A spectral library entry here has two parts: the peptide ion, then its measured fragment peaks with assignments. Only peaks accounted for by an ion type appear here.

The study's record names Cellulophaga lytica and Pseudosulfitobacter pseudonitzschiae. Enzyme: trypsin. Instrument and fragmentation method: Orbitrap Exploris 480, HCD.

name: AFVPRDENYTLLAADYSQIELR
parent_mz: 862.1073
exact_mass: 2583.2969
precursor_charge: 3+
- mz[120.081]=24 (imm(F))
- mz[136.076]=40 (imm(Y))
- mz[157.134]=9 (LA-CO internal)
- mz[175.120]=17 (y1)
- mz[185.129]=13 (LA internal)
- mz[191.118]=10 (a2)
- mz[199.181]=27 (LL-CO internal)
- mz[215.141]=10 (TL internal)
- mz[216.099]=18 (SQ internal)
- mz[219.112]=24 (b2)
- mz[227.176]=11 (LL internal)
- mz[288.203]=24 (y2)
- mz[318.184]=11 (b3)
- mz[329.185]=16 (SQI internal)
- mz[417.248]=18 (y3)
- mz[530.335]=17 (y4)
- mz[546.767]=9 (b9^2)
- mz[588.279]=44 (b10-H2O^2)
- mz[597.283]=26 (b10^2)
- mz[644.818]=29 (b11-H2O^2)
- mz[653.830]=22 (b11^2)
- mz[658.392]=19 (y5)
- mz[710.378]=9 (b12^2)
- mz[745.422]=51 (y6)
- mz[908.484]=58 (y7)
- mz[1023.513]=77 (y8)
- mz[1092.513]=20 (b9)
- mz[1094.546]=100 (y9)
- mz[1165.585]=89 (y10)
- mz[1175.544]=27 (b10-H2O)
- mz[1193.561]=37 (b10)
- mz[1278.659]=38 (y11)
- mz[1306.640]=40 (b11)
- mz[1419.743]=10 (b12)
Conf.: 0.99

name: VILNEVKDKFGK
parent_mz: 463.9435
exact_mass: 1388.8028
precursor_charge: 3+
- mz[129.102]=10 (y1-H2O)
- mz[130.086]=2 (y1-NH3)
- mz[147.113]=3 (y1)
- mz[185.165]=51 (a2)
- mz[199.181]=6 (IL-CO internal)
- mz[200.140]=1 (LN-CO internal)
- mz[204.134]=6 (y2)
- mz[213.160]=11 (b2)
- mz[227.176]=2 (IL internal)
- mz[228.135]=7 (LN internal)
- mz[244.093]=4 (NE internal)
- mz[343.163]=2 (NEV internal)
- mz[351.204]=4 (y3)
- mz[357.177]=9 (LNE internal)
- mz[456.246]=2 (LNEV internal)
- mz[466.766]=4 (y8-H2O^2)
- mz[470.263]=1 (ILNE internal)
- mz[475.771]=4 (y8^2)
- mz[479.300]=5 (y4)
- mz[523.785]=4 (y9-H2O^2)
- mz[524.280]=7 (y9-NH3^2)
- mz[532.790]=30 (y9^2)
- mz[576.314]=2 (y5-H2O)
- mz[580.328]=12 (y10-H2O^2)
- mz[580.823]=10 (y10-NH3^2)
- mz[589.333]=100 (y10^2)
- mz[594.324]=9 (y5)
- mz[636.871]=5 (y11-H2O^2)
- mz[645.875]=39 (y11^2)
- mz[704.410]=2 (y6-H2O)
- mz[722.420]=14 (y6)
- mz[803.476]=1 (y7-H2O)
- mz[821.491]=11 (y7)
- mz[932.524]=2 (y8-H2O)
- mz[950.534]=9 (y8)
- mz[1047.547]=2 (y9-NH3)
- mz[1064.571]=9 (y9)
Conf.: 0.99